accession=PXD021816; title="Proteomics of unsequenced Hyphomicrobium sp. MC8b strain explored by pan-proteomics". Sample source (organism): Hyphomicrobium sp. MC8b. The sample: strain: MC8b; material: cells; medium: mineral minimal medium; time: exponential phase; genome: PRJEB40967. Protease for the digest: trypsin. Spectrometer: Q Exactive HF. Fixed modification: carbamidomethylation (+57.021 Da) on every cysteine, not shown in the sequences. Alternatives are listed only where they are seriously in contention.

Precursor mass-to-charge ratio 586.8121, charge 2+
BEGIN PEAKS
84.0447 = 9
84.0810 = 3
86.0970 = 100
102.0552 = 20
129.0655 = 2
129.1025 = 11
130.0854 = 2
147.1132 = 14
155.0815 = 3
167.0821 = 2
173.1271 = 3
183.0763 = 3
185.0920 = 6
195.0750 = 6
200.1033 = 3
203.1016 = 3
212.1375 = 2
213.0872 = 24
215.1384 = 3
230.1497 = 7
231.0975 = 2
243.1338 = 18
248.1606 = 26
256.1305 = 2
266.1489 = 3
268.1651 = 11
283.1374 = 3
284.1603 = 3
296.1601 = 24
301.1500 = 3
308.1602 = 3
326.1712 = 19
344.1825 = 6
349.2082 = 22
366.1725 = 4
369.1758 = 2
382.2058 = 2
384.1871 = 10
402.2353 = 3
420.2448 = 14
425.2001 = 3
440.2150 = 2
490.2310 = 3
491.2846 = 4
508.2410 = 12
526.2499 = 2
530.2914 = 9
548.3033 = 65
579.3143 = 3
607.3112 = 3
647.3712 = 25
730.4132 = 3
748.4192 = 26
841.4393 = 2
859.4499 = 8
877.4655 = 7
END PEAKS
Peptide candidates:
1) [Gln->pyro-Glu]-QALETVGAATTK (confidence 0.99)
Mods: cyclisation to pyroglutamate on the N-terminus
Elemental formula: C50H85N13O19
Monoisotopic mass: 1171.6085 Da
Explained intensity: 90%
From protein: Phasin (HYPDE_40008, N0BHN7)
Location: 138-149
Neutral mass: 1171.610 Da
Residues the ladder does not order: Q1-A2
Peak identities: 147.1132: y1, 248.1606: y2, 349.2082: y3, 420.2448: y4, 491.2846: y5, 548.3033: y6, 647.3712: y7, 748.4192: y8, 877.4655: y9, 183.0763: b2, 296.1601: b3, 425.2001: b4, 526.2499: b5, 129.1025: y1-H2O, 130.0854: y1-NH3, 230.1497: y2-H2O, 402.2353: y4-H2O, 530.2914: y6-H2O, 730.4132: y8-H2O, 859.4499: y9-H2O, 508.2410: b5-H2O, 607.3112: b6-H2O, 84.0447: a1, 155.0815: a2, 268.1651: a3, 129.0655: GA internal, 185.0920: TT-H2O internal, 200.1033: GAA internal, 203.1016: TT internal, 213.0872: ET-H2O internal, 215.1384: LE-CO internal, 231.0975: ET internal, 243.1338: LE internal, 301.1500: GAAT internal, 326.1712: LET-H2O internal, 344.1825: LET internal, 84.0810: immonium K-NH3, 86.0970: immonium L/I, 102.0552: immonium E